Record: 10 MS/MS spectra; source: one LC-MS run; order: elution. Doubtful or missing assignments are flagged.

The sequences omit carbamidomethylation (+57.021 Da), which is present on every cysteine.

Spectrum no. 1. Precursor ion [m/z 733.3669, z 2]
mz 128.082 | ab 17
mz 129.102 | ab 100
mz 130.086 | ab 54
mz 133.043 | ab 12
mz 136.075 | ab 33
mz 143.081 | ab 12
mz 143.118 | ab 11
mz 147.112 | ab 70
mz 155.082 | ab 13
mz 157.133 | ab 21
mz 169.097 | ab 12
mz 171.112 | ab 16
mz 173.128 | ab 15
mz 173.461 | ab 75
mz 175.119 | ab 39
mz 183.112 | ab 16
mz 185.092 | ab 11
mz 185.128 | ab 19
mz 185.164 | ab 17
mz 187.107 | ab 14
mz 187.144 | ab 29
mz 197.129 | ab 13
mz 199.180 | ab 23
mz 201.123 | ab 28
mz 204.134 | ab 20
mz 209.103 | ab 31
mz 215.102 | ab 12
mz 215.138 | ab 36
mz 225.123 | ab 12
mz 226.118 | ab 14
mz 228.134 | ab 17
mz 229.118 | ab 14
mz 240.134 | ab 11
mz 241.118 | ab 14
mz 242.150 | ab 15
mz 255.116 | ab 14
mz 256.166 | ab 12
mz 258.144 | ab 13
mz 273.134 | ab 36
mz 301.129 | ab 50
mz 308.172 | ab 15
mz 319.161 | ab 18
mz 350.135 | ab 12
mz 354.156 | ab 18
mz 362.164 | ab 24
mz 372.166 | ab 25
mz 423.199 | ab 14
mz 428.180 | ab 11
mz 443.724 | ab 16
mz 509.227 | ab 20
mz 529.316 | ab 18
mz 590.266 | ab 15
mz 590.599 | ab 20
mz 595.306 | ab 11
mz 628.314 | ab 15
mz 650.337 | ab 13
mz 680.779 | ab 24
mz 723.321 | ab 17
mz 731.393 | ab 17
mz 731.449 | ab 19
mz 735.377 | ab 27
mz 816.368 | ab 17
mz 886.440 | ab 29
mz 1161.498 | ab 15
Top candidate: unidentified

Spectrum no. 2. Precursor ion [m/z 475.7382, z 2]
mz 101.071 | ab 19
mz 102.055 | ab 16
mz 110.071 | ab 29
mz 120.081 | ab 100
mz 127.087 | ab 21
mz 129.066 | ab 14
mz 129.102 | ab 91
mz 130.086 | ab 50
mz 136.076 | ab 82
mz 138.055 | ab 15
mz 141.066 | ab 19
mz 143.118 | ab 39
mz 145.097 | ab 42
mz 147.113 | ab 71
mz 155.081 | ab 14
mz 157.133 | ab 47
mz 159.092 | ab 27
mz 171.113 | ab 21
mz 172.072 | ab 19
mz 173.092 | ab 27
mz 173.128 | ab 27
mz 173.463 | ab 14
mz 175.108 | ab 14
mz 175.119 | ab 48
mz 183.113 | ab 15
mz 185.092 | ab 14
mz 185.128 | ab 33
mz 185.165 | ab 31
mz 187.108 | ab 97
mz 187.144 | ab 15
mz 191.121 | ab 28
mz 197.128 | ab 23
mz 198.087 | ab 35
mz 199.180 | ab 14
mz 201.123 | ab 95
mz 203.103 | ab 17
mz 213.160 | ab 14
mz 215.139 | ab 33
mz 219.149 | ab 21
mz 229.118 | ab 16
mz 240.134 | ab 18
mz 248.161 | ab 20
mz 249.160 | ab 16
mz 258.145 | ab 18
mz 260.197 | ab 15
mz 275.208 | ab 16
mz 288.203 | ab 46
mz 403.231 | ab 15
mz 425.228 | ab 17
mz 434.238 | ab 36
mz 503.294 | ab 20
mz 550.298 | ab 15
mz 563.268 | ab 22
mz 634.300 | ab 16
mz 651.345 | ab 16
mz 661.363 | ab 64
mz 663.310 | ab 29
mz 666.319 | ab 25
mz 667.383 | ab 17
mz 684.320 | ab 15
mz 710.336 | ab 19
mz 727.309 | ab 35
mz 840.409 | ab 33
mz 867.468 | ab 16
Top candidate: GNQTFDLR
Conf.: probable
Modified residues: none
Bond coverage: 6 of 7
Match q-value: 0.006
Order taken from the database: G1-N2
Ion assignments: 175.119 y1, 288.203 y2, 403.231 y3, 550.298 y4, 651.345 y5, 172.072 b2, 101.071 imm(Q), 120.081 imm(F)

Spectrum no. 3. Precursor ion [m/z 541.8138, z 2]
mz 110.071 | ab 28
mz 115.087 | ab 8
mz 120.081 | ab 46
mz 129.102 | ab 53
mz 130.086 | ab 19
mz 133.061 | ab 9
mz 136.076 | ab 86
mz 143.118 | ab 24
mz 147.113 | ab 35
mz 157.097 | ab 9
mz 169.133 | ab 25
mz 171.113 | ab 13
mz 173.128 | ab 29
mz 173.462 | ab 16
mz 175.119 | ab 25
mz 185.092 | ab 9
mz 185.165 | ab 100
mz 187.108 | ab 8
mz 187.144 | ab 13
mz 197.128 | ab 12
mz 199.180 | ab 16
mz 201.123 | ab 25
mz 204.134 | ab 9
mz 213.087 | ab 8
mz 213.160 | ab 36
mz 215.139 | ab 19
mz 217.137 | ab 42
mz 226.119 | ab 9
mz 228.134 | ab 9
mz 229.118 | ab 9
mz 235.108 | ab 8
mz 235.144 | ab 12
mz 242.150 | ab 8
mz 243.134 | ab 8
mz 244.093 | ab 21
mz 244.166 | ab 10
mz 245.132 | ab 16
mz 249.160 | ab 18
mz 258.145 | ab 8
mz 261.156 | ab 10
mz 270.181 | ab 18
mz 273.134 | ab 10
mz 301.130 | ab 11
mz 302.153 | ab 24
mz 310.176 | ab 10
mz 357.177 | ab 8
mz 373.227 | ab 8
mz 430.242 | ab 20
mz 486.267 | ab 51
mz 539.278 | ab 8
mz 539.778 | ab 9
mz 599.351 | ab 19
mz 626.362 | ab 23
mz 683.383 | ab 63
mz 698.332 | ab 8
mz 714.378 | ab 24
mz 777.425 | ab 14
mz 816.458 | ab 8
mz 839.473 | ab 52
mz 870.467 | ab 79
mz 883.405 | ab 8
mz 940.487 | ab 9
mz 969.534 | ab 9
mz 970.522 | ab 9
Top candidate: IVGVDLPQNK
Conf.: confident
Modified residues: none
Bond coverage: 8 of 9
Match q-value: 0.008
Order taken from the database: P7-Q8
Ion assignments: 147.113 y1, 261.156 y2, 486.267 y4, 599.351 y5, 714.378 y6, 870.467 y8, 969.534 y9, 213.160 b2, 270.181 b3, 129.102 y1-H2O, 130.086 y1-NH3, 185.165 a2

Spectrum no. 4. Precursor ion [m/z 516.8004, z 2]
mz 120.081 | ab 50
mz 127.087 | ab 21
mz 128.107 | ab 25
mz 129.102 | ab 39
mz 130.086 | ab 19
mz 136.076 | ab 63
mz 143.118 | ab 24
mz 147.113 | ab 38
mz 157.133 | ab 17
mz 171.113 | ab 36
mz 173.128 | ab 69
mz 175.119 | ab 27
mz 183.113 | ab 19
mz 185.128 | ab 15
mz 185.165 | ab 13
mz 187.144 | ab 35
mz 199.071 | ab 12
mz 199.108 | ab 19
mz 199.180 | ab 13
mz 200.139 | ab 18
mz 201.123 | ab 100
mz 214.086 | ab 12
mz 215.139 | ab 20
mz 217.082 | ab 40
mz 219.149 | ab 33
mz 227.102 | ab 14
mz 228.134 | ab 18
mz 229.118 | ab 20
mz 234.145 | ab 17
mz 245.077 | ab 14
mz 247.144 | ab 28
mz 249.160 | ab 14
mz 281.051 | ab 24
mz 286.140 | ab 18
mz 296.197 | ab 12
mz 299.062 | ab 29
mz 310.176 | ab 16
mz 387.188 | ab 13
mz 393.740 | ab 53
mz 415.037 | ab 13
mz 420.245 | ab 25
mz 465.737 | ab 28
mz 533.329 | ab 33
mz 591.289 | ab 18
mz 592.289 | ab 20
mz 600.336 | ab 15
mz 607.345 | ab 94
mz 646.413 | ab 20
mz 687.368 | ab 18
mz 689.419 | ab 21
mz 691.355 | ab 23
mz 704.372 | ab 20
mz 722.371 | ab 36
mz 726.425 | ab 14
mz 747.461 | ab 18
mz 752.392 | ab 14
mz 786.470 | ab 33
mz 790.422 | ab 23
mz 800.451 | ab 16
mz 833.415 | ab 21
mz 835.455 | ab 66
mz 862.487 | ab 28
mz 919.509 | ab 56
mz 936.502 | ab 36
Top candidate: GDTIILSVSK
Conf.: possible
Other possibilities: GDITILSVSK (unlikely); LGDISSLVTK (unlikely)
Ion assignments for the leading candidate: 147.113 y1, 234.145 y2, 420.245 y4, 533.329 y5, 646.413 y6, 387.188 b4, 129.102 y1-H2O, 130.086 y1-NH3

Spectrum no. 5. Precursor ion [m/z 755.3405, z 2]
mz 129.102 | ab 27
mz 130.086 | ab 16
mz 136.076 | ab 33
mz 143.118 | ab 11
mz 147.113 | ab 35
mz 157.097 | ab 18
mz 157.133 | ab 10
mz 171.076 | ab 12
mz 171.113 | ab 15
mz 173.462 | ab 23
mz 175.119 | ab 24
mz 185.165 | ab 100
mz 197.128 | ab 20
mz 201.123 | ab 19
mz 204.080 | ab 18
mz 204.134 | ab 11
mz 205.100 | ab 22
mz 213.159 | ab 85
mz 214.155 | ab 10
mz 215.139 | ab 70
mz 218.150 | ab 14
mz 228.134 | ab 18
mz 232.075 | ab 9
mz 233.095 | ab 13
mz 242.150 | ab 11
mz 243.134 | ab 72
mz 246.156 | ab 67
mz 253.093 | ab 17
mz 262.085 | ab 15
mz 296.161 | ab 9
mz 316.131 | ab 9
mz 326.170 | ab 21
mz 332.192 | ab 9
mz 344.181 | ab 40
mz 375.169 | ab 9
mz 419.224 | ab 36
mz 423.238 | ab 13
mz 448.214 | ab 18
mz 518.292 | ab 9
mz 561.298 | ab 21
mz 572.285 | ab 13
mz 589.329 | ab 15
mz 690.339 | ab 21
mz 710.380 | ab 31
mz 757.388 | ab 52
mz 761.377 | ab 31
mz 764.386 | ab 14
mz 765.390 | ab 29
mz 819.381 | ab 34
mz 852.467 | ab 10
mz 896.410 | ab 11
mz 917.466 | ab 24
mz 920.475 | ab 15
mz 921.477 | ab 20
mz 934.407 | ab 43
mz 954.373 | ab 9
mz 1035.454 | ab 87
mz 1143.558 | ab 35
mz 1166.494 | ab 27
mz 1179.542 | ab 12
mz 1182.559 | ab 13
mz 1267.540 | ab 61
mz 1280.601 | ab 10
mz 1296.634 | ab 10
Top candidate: none found

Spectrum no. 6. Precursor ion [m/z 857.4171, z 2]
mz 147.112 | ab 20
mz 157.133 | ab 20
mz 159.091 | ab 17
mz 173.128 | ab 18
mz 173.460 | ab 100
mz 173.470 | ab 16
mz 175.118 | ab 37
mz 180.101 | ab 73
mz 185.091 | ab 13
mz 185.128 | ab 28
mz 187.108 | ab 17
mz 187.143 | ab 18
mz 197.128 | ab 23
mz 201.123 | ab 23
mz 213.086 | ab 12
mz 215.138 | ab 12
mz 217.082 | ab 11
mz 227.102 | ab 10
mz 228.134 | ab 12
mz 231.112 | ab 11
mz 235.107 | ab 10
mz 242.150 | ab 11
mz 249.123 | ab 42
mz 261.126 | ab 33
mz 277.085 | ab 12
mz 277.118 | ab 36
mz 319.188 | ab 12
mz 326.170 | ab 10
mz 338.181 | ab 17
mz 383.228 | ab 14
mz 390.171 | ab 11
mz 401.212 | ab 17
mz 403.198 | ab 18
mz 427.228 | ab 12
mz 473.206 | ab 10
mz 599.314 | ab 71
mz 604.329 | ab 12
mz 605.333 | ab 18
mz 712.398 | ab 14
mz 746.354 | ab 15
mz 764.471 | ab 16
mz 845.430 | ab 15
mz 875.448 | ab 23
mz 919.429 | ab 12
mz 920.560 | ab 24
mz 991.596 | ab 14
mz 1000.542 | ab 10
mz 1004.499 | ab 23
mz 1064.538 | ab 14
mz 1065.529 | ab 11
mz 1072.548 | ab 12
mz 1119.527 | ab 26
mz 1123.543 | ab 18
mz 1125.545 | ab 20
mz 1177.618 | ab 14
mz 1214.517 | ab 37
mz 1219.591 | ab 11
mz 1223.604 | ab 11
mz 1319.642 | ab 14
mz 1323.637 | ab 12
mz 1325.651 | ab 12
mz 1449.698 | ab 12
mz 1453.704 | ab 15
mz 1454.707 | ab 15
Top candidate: not identified

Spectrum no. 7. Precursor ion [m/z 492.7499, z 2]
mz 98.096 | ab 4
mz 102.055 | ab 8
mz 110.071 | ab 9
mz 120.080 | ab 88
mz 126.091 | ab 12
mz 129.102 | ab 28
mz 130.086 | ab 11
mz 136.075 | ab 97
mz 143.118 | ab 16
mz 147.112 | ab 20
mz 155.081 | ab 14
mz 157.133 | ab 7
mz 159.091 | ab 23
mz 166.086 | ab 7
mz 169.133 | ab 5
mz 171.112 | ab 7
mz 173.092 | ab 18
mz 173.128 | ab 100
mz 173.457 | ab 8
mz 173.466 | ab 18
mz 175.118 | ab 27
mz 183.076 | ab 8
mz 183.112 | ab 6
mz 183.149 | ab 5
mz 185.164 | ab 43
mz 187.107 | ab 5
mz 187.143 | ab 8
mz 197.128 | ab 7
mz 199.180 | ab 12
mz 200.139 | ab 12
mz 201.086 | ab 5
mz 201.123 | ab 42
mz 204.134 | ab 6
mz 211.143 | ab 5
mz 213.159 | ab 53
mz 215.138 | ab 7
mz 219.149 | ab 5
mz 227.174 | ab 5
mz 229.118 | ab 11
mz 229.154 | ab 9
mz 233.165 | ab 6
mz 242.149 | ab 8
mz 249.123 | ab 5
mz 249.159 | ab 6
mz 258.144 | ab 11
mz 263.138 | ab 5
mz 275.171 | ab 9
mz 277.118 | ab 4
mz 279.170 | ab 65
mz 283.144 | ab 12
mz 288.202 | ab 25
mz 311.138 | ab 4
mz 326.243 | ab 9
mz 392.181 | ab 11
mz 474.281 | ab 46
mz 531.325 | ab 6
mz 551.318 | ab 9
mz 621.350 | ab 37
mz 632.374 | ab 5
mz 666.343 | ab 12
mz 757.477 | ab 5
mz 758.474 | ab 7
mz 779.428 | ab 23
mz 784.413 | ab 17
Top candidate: EAYFWLR
Conf.: probable
Modified residues: none
Bond coverage: 5 of 6
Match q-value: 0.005
Order taken from the database: E1-A2
Ion assignments: 175.118 y1, 288.202 y2, 474.281 y3, 621.350 y4, 784.413 y5, 201.086 b2, 183.076 b2-H2O, 102.055 a1, 173.092 a2, 120.080 imm(F), 136.075 imm(Y), 159.091 imm(W)

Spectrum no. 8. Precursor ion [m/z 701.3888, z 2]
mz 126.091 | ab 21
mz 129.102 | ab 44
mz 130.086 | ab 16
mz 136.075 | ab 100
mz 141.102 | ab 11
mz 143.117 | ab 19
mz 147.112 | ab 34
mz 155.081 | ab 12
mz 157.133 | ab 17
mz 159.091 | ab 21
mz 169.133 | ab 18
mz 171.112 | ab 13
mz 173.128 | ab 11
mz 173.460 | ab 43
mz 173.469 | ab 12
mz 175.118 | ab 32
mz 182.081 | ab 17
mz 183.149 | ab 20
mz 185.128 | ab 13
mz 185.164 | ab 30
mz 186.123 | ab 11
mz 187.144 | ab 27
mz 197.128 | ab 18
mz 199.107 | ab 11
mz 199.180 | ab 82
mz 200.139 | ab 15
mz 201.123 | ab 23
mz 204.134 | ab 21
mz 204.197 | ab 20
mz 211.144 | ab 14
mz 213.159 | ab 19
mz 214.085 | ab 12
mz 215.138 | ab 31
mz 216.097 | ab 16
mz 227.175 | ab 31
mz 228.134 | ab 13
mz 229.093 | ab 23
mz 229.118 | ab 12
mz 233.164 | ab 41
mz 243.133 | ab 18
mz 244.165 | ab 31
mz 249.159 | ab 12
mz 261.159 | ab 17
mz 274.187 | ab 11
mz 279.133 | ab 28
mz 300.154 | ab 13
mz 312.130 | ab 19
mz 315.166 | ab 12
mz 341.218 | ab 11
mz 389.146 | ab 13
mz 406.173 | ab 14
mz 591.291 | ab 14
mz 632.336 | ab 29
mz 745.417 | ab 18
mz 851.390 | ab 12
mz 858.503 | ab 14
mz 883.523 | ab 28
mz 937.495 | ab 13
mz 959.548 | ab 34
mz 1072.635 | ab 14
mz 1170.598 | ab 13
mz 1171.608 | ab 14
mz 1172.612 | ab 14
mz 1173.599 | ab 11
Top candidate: NNTLTLIGIEASR
Conf.: possible
Other possibilities: NNTLTLLGIEASR (possible)
The sequence fits with Ile and with Leu.
Ion assignments for the leading candidate: 175.118 y1, 632.336 y6, 745.417 y7, 858.503 y8, 959.548 y9, 1072.635 y10, 229.093 b2, 312.130 b3-H2O

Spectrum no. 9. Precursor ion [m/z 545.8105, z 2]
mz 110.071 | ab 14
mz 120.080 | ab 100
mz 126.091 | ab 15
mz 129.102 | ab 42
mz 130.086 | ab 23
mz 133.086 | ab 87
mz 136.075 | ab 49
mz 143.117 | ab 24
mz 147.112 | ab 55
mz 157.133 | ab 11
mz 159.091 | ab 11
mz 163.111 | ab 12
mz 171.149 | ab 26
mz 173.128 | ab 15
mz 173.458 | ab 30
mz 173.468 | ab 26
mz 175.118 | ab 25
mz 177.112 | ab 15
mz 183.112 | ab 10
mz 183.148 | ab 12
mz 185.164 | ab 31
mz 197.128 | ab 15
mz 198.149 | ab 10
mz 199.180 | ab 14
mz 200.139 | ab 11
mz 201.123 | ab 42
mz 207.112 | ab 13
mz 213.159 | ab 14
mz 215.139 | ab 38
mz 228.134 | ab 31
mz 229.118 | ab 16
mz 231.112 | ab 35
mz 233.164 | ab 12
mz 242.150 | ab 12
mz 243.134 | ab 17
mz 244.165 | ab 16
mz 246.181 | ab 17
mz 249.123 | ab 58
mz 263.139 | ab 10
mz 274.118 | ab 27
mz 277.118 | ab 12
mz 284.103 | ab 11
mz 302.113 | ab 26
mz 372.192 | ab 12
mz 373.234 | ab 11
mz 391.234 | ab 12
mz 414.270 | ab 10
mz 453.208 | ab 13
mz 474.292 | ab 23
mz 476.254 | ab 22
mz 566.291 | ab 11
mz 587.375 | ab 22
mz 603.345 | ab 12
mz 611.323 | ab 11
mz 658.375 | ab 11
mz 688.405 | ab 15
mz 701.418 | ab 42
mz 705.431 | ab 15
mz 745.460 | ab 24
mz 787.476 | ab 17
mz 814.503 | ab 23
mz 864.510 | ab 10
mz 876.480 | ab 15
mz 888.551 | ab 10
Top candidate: EFLNLDIVK
Conf.: possible
Other possibilities: EFLNLDLVK (possible)
The sequence fits with Ile and with Leu.
Ion assignments for the leading candidate: 147.112 y1, 246.181 y2, 474.292 y4, 587.375 y5, 701.418 y6, 814.503 y7, 277.118 b2, 129.102 y1-H2O, 130.086 y1-NH3, 372.192 b3-H2O, 249.123 a2, 120.080 imm(F)

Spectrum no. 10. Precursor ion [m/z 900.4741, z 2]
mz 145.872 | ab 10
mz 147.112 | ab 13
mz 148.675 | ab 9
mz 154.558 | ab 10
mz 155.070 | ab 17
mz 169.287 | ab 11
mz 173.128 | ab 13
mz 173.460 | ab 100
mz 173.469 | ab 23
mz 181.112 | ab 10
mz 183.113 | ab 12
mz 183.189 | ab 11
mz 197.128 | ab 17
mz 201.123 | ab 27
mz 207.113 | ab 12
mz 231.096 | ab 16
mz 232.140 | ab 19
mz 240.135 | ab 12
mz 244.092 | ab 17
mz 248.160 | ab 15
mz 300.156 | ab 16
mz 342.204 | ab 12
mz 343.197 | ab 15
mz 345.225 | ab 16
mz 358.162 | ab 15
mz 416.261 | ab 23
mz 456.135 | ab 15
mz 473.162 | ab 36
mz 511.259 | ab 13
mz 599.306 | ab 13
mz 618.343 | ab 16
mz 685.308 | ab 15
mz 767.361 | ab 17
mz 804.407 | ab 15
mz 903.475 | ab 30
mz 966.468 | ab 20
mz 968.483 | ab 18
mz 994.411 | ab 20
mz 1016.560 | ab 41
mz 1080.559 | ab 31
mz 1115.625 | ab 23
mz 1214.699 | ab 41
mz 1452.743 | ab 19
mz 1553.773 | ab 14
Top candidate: DNQDIVVLVADLADATK
Conf.: confident
Modified residues: none
Bond coverage: 9 of 16
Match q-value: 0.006
Order taken from the database: D1-D4, A10-D11, L12-A15
Ion assignments: 147.112 y1, 248.160 y2, 618.343 y6, 804.407 y8, 903.475 y9, 1016.560 y10, 1115.625 y11, 1214.699 y12, 473.162 b4, 685.308 b6, 456.135 b4-NH3, 767.361 b7-NH3, 300.156 int(ADL)

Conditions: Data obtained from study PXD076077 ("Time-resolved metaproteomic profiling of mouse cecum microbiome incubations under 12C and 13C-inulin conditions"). Mouse cecal microbial communities were incubated anaerobically in diluted medium with inulin, either unlabeled or uniformly 13C-labeled, to trace substrate assimilation into proteins by proteomic stable isotope probing. Samples were taken over a 24-hour time course (0–24 h) with biological replicates and analysed by label-free metaproteomics. The peptides come from proteins digested with trypsin. Acquisition details: instrument Orbitrap Fusion, fragmentation HCD.